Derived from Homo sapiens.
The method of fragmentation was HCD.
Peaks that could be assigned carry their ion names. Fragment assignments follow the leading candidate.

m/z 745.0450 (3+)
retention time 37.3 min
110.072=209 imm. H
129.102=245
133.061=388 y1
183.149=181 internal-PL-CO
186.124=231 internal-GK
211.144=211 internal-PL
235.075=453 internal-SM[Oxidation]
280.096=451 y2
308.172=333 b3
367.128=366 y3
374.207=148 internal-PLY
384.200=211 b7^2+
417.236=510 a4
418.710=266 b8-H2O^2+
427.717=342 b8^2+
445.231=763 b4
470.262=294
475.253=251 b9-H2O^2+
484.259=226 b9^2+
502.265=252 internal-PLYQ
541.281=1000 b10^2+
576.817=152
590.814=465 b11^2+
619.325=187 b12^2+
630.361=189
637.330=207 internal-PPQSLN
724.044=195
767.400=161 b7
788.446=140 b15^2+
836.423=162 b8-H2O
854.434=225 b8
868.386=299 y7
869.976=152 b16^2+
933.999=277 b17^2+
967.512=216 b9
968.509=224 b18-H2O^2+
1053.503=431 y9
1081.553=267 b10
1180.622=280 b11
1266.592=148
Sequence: LGHHPPQSLNVGKPLYQSM[Oxidation]N
Confidence in the match: near certain, 99%
Mods: oxidation on M19
Formula: C98H153N29O29S
Calculated monoisotopic mass: 2232.1110 Da
Cleavages seen: 14 of 19
Taxon: Homo sapiens
Precursor neutral mass: 2232.113 Da